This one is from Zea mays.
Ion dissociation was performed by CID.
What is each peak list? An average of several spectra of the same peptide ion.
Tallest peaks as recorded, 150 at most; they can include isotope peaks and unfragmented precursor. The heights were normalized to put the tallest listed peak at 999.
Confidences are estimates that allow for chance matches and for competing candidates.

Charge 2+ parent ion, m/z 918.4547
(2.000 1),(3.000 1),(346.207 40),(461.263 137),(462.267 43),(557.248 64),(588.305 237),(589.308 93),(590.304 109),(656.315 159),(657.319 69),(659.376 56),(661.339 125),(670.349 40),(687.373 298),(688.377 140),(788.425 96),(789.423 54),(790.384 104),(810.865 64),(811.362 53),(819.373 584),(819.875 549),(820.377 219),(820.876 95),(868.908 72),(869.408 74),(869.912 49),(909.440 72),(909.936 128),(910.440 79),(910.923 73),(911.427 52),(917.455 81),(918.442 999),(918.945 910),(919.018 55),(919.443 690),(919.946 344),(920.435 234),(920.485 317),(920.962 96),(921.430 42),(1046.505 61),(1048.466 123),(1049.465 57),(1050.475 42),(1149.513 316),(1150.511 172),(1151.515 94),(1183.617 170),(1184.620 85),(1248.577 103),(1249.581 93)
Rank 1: VVFGGQVTEEEAESLNK 99%
PTMs: none
Elemental formula: C79H126N20O30
Calculated monoisotopic mass: 1834.8949 Da
Order not shown by the fragments: G4-Q6, S14-K17
Peak identities: b3 (346.21) | y4 (461.26) | y4 iso1 (462.27) | b6 (588.31) | b6 iso1 (589.31) | y5 (590.30) | a7 (659.38) | y6 (661.34) | b7-NH3 (670.35) | b7 (687.37) | b7 iso1 (688.38) | b8 (788.43) | b8 iso1 (789.42) | y7 (790.38) | y15-NH3++ (810.87) | y15-NH3++ iso1 (811.36) | y15++ (819.37) | y15++ iso1 (819.88) | y15++ iso2 (820.38) | y15++ iso3 (820.88) | y16++ (868.91) | y16++ iso1 (869.41) | y16++ iso2 (869.91) | precursor-H2O++ (909.44) | precursor-NH3++ (909.94) | precursor-NH3++ iso1 (910.44) | precursor++ (918.44) | precursor++ iso1 (918.95) | precursor++ iso2 (919.44) | precursor++ iso3 (919.95) | b10 (1046.51) | y9 (1048.47) | y9 iso1 (1049.47) | y9 iso2 (1050.48) | y10 (1149.51) | y10 iso1 (1150.51) | y10 iso2 (1151.52) | y11 (1248.58) | y11 iso1 (1249.58)